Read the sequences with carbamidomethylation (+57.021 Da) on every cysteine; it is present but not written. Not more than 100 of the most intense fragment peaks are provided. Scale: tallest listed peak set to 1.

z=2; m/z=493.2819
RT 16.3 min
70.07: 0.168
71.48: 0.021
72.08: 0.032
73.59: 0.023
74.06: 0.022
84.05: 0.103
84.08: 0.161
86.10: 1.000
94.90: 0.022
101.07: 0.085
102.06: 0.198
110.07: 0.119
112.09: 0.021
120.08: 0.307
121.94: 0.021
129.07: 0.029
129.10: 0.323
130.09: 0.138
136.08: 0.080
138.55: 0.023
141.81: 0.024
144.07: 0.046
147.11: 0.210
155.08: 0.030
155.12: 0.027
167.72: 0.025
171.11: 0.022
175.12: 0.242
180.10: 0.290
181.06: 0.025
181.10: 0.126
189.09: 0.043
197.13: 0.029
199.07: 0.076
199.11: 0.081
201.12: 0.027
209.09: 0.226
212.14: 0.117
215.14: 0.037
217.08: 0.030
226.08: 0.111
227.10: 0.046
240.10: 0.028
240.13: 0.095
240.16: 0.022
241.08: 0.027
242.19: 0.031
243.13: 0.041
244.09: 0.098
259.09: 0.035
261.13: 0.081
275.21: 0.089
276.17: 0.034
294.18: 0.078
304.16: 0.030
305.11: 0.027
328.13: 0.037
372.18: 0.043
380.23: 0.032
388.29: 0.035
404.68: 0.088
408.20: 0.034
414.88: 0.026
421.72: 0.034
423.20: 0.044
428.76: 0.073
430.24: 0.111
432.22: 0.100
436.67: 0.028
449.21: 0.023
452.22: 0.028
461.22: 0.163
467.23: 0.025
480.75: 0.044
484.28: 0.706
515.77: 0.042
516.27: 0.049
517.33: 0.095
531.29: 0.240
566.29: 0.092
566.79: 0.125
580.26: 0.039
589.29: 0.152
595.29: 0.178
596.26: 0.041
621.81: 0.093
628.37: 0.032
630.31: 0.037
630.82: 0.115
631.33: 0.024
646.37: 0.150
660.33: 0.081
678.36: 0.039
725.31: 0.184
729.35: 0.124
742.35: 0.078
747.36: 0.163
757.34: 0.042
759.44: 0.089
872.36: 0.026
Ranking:
1) EPIEELKK: 99%
Formula: C44H76N10O15 | Theoretical neutral mass: 984.5492 Da | Cleavages seen: 7 of 7 | Protein match: Cysteine proteinase (PSYICH_LOCUS10992, A0A9P0D6J4) | Residues: 128-135 | Taxon: Psylliodes chrysocephalus | Neutral mass: 984.549 Da | Residues whose order the peaks leave open: none
Interpreted peaks: [(70.07, "imm(P)"), (84.05, "imm(E-H2O)"), (84.08, "imm(K-NH3)"), (86.10, "imm(L/I)"), (102.06, "a1+"), (129.10, "y1-H2O+"), (130.09, "y1-NH3+"), (147.11, "y1+"), (199.11, "a2+"), (209.09, "b2-H2O+"), (227.10, "b2+"), (275.21, "y2+"), (372.18, "internal-IEE"), (380.23, "y6++"), (388.29, "y3+"), (428.76, "y7++"), (484.28, "precursor-H2O++"), (517.33, "y4+"), (580.26, "b5-H2O+"), (628.37, "y5-H2O+"), (646.37, "y5+")]

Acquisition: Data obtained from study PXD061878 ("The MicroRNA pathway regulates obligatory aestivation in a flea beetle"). Organism(s): Psylliodes chrysocephalus. The study asks whether the microRNA pathway regulates obligatory summer dormancy (aestivation) in the cabbage stem flea beetle. Female adults fed dsRNA against Dicer-1 and Drosha, or control dsRNA against GFP, were sampled before aestivation (5 days) and during aestivation (15 days), with controls also at 30 days. Whole-body proteomes were compared by label-free quantification. Sample details: material: whole body, adult females (pool of 4). The protease used was trypsin. The instrument in this experiment was Q Exactive; ions were fragmented by HCD.